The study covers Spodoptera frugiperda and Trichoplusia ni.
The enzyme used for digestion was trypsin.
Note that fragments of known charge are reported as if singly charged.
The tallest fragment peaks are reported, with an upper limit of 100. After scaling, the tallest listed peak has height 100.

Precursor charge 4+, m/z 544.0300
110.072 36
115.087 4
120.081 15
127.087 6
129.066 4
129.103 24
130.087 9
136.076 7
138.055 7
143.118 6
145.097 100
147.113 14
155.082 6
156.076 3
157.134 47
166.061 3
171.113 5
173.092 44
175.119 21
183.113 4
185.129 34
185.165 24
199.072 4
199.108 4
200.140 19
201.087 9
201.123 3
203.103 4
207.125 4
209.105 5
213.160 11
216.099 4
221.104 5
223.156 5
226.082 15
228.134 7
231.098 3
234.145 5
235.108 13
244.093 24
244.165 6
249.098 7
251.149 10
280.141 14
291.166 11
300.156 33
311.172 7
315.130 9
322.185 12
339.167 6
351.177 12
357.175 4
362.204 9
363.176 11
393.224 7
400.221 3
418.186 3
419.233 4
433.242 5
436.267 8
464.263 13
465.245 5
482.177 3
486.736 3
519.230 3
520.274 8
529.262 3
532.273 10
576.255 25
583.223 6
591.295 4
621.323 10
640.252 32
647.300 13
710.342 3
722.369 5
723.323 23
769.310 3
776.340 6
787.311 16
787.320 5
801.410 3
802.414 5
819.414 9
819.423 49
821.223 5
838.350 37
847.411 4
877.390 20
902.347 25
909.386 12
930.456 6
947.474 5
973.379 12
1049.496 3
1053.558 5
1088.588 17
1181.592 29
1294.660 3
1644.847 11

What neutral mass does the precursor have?
2172.091 Da, obtained as 4 × (m/z − 1.00728).

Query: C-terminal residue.
That is lysine (K).

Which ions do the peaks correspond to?
147.113 y1, 234.145 y2, 291.166 y3, 362.204 y4, 433.242 y5, 520.274 y6, 621.323 y7, 722.369 y8, 819.423 y9, 947.474 y10, 1181.592 y12, 591.295 y12++, 1644.847 y17, 173.092 b2, 529.262 b5, 129.103 y1-H2O, 130.087 y1-NH3, 801.410 y9-H2O, 930.456 y10-NH3, 155.082 b2-H2O, 145.097 a2, 216.099 int(AGS), 280.141 int(AAH), 300.156 int(PTT), 315.130 int(AEN), 339.167 int(ENI-H2O), 351.177 int(AAAH), 357.175 int(ENI), 363.176 int(PHQ), 393.224 int(AAHL), 110.072 immonium H

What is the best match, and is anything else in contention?
TAENIAAAHLPHQPTTSAAGSK [0.99]